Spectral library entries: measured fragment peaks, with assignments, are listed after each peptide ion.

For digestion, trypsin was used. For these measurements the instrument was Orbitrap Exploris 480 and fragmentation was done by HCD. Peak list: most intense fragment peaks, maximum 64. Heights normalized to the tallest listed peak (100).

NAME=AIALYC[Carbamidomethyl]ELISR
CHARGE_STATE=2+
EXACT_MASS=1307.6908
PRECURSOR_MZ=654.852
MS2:
101.071   16
102.055   14 <imm. E>
104.053   9
110.071   7
115.087   22
120.081   92
129.066   7
129.102   11
136.076   38 <imm. Y>
147.112   8
157.133   81 <a2>
159.091   12
165.102   33
175.119   27 <y1>
185.128   72 <b2>
185.164   6
187.144   24
215.139   18
226.118   24
242.113   10
244.166   6
256.165   59 <b3>
259.107   10
262.151   12 <y2>
276.134   16
341.255   8 <a4>
361.183   8
369.250   10 <b4>
375.236   9 <y3>
432.223   10
442.209   7
451.228   19
460.218   9
488.314   7 <y4>
513.250   8
514.257   9
525.258   9
533.768   13
556.240   14
564.314   11
573.266   12
617.361   15 <y5>
641.333   7
678.354   33
684.301   44
699.331   9
700.336   10
777.392   62 <y6>
801.389   8
824.424   7
826.498   7
841.419   51
875.421   17
898.436   7
909.421   10
914.463   7
940.454   100 <y7>
952.448   7
969.487   13
1053.538   34 <y8>
1066.532   38
1124.575   63 <y9>
1224.620   13
1225.615   31
Probability correct: 0.99

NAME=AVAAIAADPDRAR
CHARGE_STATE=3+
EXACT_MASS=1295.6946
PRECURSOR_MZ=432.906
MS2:
101.071   21
102.055   26
110.071   32
120.081   38
129.102   61
136.076   67
143.118   97 <a2>
147.113   27
157.133   34
165.068   32
171.076   19
171.112   45 <b2>
173.128   14
175.119   47 <y1>
185.128   24
185.164   13
189.086   30
199.180   26
208.952   36
210.950   47
217.081   87
232.139   17
242.149   20 <b3>
244.165   100
276.101   17
282.119   61
288.117   12
307.672   41 <y5++>
320.918   18
331.208   20
360.703   18
367.205   13
389.252   29
395.203   42
400.738   20
405.223   32
423.720   12
436.220   15 <y8++>
442.236   12
459.270   18
470.260   39
492.764   19 <y9++>
502.334   23
528.279   16 <y10++>
548.329   25
563.800   62 <y11++>
573.256   13
576.325   46
583.347   19
589.366   66
597.324   15
598.347   34
614.333   14 <y5>
619.374   19
621.296   32
622.310   13
637.257   17
647.360   31
678.305   12
682.308   16
700.390   12
710.423   13
717.416   14
750.343   22
Probability correct: 0.99

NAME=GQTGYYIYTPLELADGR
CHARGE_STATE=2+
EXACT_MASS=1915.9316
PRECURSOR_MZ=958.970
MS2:
101.071   9 <imm. Q>
129.102   7
136.076   22 <imm. Y>
169.060   7 <b2-NH3>
175.119   8 <y1>
186.087   18 <b2>
228.134   8
232.140   23 <y2>
249.160   6
254.150   8
285.155   8
287.136   9 <b3>
289.162   12
304.128   9 <internal TGY-H2O>
322.139   13 <internal TGY>
329.181   30
339.204   7
400.256   20
402.249   7
410.240   12
418.205   6 <y4>
428.251   17
478.192   9
479.225   8 <a5>
485.199   11 <internal TGYY>
489.208   7 <b5-H2O>
503.294   13
507.219   10 <b5>
531.288   11 <y5>
538.299   6
556.309   9
574.333   15
575.343   8
598.282   8
643.342   6
652.276   9 <b6-H2O>
653.262   7 <b6-NH3>
670.284   9 <b6>
702.389   30
765.357   8 <b7-H2O>
766.344   8 <b7-NH3>
801.458   16
870.467   64 <y8>
905.428   7
906.430   7
971.516   54 <y9>
1011.595   75
1012.597   91
1126.621   31
1127.623   46
1134.579   100 <y10>
1247.663   58 <y11>
1273.687   17
1274.692   38
1360.728   29
1361.725   70
1410.728   52 <y12>
1471.763   12
1472.759   16
1488.781   19
1489.781   61
1573.785   8 <y13>
1630.826   10
1645.869   7
Probability correct: 0.99

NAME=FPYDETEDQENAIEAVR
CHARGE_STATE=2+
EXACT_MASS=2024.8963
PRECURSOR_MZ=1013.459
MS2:
101.071   17 <imm. Q>
120.080   18 <imm. F>
129.102   9
136.075   52 <imm. Y>
139.841   8
147.113   10
175.119   54 <y1>
217.133   60 <a2>
233.127   16 <internal PY-CO>
245.128   62 <b2>
261.121   21 <internal PY>
274.185   21 <y2>
342.175   21
345.224   47 <y3>
373.489   7
376.147   35 <internal PYD>
408.188   21 <b3>
474.266   67 <y4>
475.264   11
505.190   29 <internal PYDE>
523.214   52 <b4>
559.226   8
587.349   37 <y5>
606.239   13 <internal PYDET>
624.259   22
652.259   43 <b5>
652.373   7
658.381   22 <y6>
730.327   9
735.285   25 <b6-H2O>
753.303   19 <b6>
772.429   54 <y7>
850.304   13
856.419   10
882.345   23 <b7>
901.473   49 <y8>
902.458   11
930.908   14 <y16-H2O++>
939.923   54 <y16++>
949.470   12
995.475   11
996.453   16
997.367   30 <b8>
1004.451   25 <prec-H2O++>
1004.939   24 <prec-NH3++>
1029.527   70 <y9>
1107.417   11 <b9-H2O>
1144.558   88 <y10>
1198.587   8
1225.522   30
1254.477   14 <b10>
1273.590   78 <y11>
1299.660   12
1338.610   14
1374.653   100 <y12>
1375.630   38
1486.669   11 <y13-NH3>
1503.681   44 <y13>
1552.671   11 <b13>
1570.779   19
1571.808   9
1618.721   81 <y14>
1619.702   41
1781.780   61 <y15>
Probability correct: 0.99

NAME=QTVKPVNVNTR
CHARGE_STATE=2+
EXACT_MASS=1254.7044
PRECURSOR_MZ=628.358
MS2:
101.072   1 <a1>
102.056   2
129.102   56
130.087   5
136.077   2
140.071   1
147.113   14
175.119   5 <y1>
184.110   2
185.092   4
194.094   2
195.090   5
202.120   3 <a2>
212.103   11 <b2-H2O>
227.115   2
228.170   10 <internal VK>
230.115   10 <b2>
230.151   4
244.141   1
248.160   15
293.161   4 <y5-H2O++>
294.154   2
311.171   13 <b3-H2O>
329.181   6 <b3>
361.244   5
400.225   2 <y7++>
418.221   2
439.268   6 <b4-H2O>
440.262   1
464.272   7 <y8++>
489.280   2 <y4>
490.291   1
501.241   2
513.808   2 <y9++>
564.331   2 <y10++>
600.362   13
602.296   2
603.318   4 <y5>
610.354   6
610.851   7
618.815   6
619.356   35 <prec-H2O++>
619.850   49 <prec-NH3++>
636.368   1 <b6-NH3>
641.340   2
702.389   3 <y6>
705.334   4
765.355   4
782.415   2 <y7-NH3>
799.442   100 <y7>
866.408   2
894.394   19
927.536   16 <y8>
962.473   2
979.480   3
1007.480   14
1011.502   2
1026.607   10 <y9>
1061.526   2
1064.512   2
1080.524   3
1090.519   2
1108.528   7
1126.538   1
Probability correct: 0.99